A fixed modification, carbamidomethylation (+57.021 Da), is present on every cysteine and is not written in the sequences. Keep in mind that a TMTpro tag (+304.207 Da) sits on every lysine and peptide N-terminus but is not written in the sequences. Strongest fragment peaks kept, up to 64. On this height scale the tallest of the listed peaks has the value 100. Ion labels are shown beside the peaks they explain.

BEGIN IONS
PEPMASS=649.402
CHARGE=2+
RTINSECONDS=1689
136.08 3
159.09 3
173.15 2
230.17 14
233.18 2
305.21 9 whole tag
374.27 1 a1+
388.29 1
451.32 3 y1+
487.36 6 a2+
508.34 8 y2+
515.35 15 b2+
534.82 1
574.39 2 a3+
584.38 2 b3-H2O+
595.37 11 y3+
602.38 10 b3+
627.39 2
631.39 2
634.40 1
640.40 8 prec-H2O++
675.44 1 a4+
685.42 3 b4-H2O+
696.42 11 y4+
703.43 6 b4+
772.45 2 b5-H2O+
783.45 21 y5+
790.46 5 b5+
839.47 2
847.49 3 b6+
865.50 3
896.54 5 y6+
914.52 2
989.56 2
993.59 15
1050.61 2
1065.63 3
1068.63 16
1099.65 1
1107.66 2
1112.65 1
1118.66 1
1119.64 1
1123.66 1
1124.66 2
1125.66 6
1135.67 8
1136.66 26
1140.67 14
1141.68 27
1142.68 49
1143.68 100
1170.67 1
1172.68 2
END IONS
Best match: PLSTSGK, firm, 99%
Mods: only the fixed ones
Bond coverage: 6 of 6
From protein: Bromodomain-containing protein 3 (Brd3, Q8K2F0)
Protein positions: 645-651
Protein's organism: Mus musculus
Precursor neutral mass: 1296.789 Da
Residues whose order the peaks leave open: none

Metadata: Material from Mus musculus was analysed. Proximity biotinylation with an Arl13b-TurboID knock-in mouse was used to map the proteome of primary cilia in brain and compare it with kidney cilia. Streptavidin-enriched biotinylated proteins from TurboID and control tissues were quantified by multiplexed TMTpro proteomics after high-pH fractionation. Sample conditions: extract: streptavidin-enriched biotinylated proteins; fraction: fraction 9. Protease used: trypsin. MS/MS fragmentation: HCD.